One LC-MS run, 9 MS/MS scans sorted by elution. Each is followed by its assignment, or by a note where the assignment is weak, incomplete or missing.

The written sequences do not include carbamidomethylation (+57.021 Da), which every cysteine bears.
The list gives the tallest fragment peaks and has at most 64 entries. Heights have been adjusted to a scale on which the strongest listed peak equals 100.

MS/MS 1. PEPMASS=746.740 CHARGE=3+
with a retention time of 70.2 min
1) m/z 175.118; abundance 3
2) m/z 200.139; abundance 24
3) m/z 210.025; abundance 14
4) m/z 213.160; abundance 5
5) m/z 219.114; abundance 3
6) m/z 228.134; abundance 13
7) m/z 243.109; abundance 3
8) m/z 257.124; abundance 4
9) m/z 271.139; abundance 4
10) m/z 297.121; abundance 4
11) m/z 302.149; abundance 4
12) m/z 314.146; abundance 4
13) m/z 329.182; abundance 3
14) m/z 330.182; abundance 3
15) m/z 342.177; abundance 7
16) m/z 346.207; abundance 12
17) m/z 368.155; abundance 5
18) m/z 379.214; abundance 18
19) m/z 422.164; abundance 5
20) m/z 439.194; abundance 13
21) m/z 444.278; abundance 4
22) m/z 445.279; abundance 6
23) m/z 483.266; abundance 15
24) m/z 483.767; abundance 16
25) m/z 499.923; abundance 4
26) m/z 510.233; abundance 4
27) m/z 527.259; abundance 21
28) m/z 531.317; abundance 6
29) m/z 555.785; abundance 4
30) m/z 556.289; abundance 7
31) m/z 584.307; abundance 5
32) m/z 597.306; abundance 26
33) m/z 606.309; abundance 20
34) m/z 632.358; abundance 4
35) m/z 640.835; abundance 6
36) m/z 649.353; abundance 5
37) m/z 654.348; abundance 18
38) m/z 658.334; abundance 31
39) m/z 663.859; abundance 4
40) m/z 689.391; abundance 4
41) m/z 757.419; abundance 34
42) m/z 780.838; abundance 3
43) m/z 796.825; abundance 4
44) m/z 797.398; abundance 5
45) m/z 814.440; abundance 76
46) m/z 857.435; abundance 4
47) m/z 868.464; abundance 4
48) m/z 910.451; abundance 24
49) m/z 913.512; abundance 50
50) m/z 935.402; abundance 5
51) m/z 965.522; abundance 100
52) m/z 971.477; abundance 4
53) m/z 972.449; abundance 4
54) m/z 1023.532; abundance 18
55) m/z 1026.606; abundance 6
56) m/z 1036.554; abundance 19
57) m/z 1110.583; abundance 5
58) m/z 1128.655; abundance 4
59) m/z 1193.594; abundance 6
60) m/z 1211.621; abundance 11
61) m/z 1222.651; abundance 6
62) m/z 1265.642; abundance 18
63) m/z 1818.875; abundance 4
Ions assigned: y3 +QAK 346.207, y4 +V 445.279, y7 +PNT 757.419, y7++ 379.214, y8 +G 814.440, y9 +V 913.512, y10 +I 1026.606, b11 1110.583, b11++ 555.785, b12 +T 1211.621, b12++ 606.309, y2-H2O 200.139, y3-NH3 329.182, b12-H2O 1193.594, b12-H2O++ 597.306, b13-NH3++ 654.348, b11++ 13C 556.289
First choice: ANKVGHVEGFATIVGPNTVQAK at M+1
Match probability: 0.90
Alternatives: -

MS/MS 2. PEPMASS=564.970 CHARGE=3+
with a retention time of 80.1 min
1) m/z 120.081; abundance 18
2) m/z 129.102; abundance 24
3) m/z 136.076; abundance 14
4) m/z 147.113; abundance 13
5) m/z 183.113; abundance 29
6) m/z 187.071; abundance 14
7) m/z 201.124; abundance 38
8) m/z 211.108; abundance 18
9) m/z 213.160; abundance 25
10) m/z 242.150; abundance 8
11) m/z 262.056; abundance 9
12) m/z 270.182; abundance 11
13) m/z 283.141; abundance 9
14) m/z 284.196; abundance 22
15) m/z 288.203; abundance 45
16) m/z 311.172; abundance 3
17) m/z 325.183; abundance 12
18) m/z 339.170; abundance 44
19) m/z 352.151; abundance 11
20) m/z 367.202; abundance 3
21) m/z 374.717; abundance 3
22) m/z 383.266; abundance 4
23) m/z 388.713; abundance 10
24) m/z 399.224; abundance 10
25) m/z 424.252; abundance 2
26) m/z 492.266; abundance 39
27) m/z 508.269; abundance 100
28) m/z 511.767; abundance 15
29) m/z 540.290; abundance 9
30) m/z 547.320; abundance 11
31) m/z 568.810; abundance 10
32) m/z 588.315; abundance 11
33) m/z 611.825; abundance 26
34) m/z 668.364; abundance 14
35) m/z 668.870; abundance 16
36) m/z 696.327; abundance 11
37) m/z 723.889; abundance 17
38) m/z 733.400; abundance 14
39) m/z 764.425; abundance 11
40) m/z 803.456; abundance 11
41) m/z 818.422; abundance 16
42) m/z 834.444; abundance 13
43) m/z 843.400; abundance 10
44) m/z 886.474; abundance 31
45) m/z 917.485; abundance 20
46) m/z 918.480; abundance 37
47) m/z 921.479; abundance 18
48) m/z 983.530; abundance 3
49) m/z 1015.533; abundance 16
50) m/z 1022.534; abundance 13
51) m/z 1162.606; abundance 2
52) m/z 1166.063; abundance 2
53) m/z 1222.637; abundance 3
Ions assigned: y1 +K 147.113, y5 547.320, y6 +W 733.400, y6++ 367.202, y7 +T 834.444, y8 +S 921.479, y9 +T 1022.534, y9++ 511.767, y11 +SL 1222.637, y11++ 611.825, y12++ +L 668.364, y1-H2O 129.102, y13-NH3++ 723.889, b2-H2O 211.108, b3-H2O 339.170, a2 201.124, y12++ 13C 668.870
First choice: EVQLSLTSTWGSQKK at M+1
Match probability: 0.99
Alternatives: -

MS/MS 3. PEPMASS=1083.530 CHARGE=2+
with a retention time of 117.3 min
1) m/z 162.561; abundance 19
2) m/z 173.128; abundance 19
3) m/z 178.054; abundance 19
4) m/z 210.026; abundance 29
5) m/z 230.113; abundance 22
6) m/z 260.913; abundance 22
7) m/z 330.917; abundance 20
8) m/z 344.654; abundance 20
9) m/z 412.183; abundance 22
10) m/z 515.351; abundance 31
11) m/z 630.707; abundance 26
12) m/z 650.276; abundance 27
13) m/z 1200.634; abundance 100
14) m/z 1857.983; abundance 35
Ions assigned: y5 515.351, y11 1200.634, b6 650.276, b4-H2O 412.183, internal-TQ 230.113
First choice: AETQYGVSEPCELADVVVAK at M+1
Match probability: 0.60
Alternatives: -

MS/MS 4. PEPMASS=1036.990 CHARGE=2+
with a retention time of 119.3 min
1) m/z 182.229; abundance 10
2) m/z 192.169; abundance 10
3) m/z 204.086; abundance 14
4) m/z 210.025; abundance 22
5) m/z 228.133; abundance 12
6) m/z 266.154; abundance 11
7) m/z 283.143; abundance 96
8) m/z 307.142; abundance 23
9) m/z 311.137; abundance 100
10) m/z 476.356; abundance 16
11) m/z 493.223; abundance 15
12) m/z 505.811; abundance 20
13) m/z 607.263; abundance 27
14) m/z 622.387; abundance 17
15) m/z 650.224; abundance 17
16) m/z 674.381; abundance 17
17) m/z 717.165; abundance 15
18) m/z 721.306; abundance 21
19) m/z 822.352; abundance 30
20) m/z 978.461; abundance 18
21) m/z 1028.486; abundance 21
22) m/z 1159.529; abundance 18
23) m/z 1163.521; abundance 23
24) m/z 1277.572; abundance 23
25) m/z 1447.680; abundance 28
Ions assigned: y2 +CK 307.142, y3 +W 493.223, y4 +N 607.263, y5 +N 721.306, y6 +T 822.352, y9 +NNL 1163.521, y10 +N 1277.572, y12 +GL 1447.680, b2 +FY 311.137, a2 283.143, internal-LN 228.133
First choice: FYLNSGLNNNLTNNWCK at M+1
Match probability: 0.95
Alternatives: -

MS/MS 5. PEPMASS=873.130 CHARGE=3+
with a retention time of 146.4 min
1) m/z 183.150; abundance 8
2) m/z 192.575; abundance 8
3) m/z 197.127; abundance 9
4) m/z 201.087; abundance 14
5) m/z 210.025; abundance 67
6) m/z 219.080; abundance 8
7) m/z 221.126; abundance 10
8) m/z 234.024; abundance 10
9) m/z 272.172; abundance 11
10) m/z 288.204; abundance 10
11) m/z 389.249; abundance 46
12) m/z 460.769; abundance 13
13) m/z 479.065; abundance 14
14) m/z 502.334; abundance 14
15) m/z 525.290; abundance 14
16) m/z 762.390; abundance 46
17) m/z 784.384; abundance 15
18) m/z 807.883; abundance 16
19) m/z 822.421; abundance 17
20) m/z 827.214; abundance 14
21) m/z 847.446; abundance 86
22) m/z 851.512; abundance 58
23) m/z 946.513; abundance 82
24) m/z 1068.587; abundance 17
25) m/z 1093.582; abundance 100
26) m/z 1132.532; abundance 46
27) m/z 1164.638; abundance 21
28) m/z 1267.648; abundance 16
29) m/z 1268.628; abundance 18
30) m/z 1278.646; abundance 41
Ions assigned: y2 +IR 288.204, y3 +T 389.249, y4 +I 502.334, y7 +CNA 847.446, y8 +V 946.513, y9 +F 1093.582, y10 +A 1164.638, y11 +N 1278.646, b8 851.512, b12 1267.648, b15++ +ANA 762.390, b9-H2O++ 460.769, b10-H2O++ 525.290, internal-EA 201.087
First choice: RLPNSIAVSEAEANAFVCNAITIR at M+1
Match probability: 0.90
Alternatives: -

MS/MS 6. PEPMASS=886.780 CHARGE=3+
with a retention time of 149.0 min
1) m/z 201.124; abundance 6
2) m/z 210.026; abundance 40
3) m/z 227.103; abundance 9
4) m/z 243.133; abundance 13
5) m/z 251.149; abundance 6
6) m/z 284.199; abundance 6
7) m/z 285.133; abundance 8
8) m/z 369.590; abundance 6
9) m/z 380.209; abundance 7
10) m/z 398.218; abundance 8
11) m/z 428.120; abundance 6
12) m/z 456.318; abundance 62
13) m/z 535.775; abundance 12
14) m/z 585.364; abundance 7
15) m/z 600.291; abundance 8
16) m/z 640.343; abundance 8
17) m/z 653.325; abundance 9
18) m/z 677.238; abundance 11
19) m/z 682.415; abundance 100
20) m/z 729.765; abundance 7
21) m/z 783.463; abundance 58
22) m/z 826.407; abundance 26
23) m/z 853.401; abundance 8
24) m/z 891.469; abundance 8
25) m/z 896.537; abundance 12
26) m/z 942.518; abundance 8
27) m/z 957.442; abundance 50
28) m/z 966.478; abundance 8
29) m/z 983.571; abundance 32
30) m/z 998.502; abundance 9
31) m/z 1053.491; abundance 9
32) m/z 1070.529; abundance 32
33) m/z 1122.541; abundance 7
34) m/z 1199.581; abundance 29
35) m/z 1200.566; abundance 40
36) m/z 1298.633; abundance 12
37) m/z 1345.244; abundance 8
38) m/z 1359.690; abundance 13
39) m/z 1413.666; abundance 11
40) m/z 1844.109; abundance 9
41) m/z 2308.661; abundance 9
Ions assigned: y4 456.318, y5 +E 585.364, y6 +P 682.415, y7 +T 783.463, y8 +L 896.537, y9 +S 983.571, y12 +DCT 1359.690, b2 +HF 285.133, b3 +I 398.218, b5 +LE 640.343, b7 +EG 826.407, b8 +M 957.442, b9 +L 1070.529, b9++ 535.775, b10 +E 1199.581, b10++ 600.291, b11 +V 1298.633, b12 +D 1413.666, b3-H2O 380.209, internal-SL 201.124, internal-PE 227.103, internal-LE 243.133
First choice: HFILEEGMLEVDCTSLTPEPVLK at M+1
Match probability: 0.99
Alternatives: -

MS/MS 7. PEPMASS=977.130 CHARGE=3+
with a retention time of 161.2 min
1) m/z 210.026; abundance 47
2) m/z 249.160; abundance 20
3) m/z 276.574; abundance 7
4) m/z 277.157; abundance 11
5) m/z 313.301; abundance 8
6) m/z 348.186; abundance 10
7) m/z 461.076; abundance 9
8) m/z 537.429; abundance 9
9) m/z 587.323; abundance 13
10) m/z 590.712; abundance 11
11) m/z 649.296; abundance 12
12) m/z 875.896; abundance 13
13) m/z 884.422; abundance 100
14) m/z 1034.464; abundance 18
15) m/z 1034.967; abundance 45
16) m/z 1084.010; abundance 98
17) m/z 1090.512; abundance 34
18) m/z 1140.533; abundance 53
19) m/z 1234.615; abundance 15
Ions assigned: y18++ 1034.464, y19++ +V 1084.010, y20++ +I 1140.533, b2 +YL 277.157, b3 +A 348.186, b5 +DW 649.296, a2 249.160, y18++ 13C 1034.967
First choice: YLADWIVDGEPPAELFDTDASRYER at M+1
Match probability: 0.60
Alternatives: -

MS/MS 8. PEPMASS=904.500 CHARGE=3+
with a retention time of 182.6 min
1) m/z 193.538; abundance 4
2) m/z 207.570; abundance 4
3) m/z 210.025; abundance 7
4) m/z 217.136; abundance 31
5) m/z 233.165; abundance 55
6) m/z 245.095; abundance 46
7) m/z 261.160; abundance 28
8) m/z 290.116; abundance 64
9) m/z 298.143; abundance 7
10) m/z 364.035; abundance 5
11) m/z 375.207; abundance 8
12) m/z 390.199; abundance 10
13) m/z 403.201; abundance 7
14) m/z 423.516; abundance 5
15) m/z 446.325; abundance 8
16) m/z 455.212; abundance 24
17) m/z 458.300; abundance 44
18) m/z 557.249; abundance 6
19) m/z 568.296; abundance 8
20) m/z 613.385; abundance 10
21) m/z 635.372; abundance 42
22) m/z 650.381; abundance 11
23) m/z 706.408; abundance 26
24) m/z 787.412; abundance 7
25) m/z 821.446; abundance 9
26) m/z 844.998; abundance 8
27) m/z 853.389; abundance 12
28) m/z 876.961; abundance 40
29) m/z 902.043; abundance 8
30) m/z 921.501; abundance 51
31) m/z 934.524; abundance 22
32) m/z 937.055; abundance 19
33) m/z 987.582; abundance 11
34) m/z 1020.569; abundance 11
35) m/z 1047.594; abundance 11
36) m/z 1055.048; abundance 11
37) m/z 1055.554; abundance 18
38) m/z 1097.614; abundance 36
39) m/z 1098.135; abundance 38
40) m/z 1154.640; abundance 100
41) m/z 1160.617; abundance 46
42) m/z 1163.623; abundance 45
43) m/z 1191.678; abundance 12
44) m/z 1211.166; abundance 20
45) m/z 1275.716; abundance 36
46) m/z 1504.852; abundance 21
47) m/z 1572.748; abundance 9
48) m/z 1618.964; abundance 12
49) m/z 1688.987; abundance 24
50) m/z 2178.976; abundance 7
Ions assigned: y4 458.300, y6 +TF 706.408, y7 +D 821.446, y8 +L 934.524, y9 +I 1047.594, y11 +LD 1275.716, y13 +TK 1504.852, y15 +AL 1688.987, y15++ 844.998, y17++ +AI 937.055, y18++ +T 987.582, y20++ +GY 1097.614, y21++ +N 1154.640, y22++ +I 1211.166, b3 +SAM 290.116, b4 +I 403.201, b6-NH3 557.249, a4 375.207
First choice: SAMINGYTAIALTKLDILDTFPTIK at M+1
Match probability: 0.99
Alternatives: -

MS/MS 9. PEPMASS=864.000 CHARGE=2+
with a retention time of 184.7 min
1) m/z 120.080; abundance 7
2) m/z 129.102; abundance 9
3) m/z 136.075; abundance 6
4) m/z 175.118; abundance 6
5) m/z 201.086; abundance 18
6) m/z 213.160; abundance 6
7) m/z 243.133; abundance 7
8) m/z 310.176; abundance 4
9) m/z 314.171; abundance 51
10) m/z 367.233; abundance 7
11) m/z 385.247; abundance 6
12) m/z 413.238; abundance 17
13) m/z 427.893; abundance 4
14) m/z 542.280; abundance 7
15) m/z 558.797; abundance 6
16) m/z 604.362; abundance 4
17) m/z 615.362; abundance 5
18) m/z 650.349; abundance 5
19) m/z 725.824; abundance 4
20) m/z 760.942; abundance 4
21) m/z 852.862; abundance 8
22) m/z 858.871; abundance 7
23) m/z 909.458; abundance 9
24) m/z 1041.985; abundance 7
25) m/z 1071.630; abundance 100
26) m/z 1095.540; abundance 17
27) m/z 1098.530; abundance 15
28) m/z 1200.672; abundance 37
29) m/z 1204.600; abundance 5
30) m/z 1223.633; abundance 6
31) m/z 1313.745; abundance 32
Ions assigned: y1 +R 175.118, y6 615.362, y10 1071.630, y11 +E 1200.672, y12 +L 1313.745, b2 +AE 201.086, b3 +L 314.171, b4 +V 413.238, a4 385.247, internal-LV 213.160, internal-EL 243.133, imm F 120.080
First choice: AELVLEPFVLLAAANR at M+1
Match probability: 0.90
Alternatives: -

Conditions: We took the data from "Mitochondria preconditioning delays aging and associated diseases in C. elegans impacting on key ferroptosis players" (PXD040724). Species of origin: Caenorhabditis elegans. About 4000 worms per sample lysed with a TissueLyser II, in-solution tryptic digestion, micro-SPE clean-up, LC-MS/MS on a Q Exactive. Experimental condition: material: whole worms; extract: tryptic digest of worm lysate. Enzymatic digestion was performed using trypsin. Data were collected on Q Exactive.